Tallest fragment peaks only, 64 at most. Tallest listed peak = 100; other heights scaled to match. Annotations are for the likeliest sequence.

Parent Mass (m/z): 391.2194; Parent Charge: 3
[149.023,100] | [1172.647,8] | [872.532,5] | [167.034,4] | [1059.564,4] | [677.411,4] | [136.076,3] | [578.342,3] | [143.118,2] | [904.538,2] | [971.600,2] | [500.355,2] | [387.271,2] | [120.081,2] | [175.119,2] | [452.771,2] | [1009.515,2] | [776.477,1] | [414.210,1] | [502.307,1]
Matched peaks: 500.355 -> y4; 387.271 -> y3; 414.210 -> b3
Peptide candidates:
  REQEEIVRL	90%
Elemental formula: C49H86N16O17
Theoretical neutral mass: 1170.6357 Da
Mass error: +0.6 ppm
Explained intensity: 3%
Bonds covered: 3 of 8
Protein: Intersectin-2 (ITSN2, Q9NZM3)
Measured neutral mass: 1170.636 Da
Residues whose order the peaks leave open: R1-Q3, V7-L9
Looks chimeric with: AVVGAVVFQKR, charge 3, m/z 391.91; its peaks: 175.119 -> y1; 578.342 -> y4; 677.411 -> y5; 776.477 -> y6; 904.538 -> y8

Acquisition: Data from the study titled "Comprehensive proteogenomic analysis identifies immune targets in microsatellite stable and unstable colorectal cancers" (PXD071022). The sample comes from Homo sapiens. Recorded for this sample: material: primary tumor tissue (colon); clinical group: colorectal adenocarcinoma; extract: HLA class I peptides (W6/32 immunoprecipitation). Note that the peptides were measured with no protease digestion. The instrument in this experiment was Orbitrap Ascend.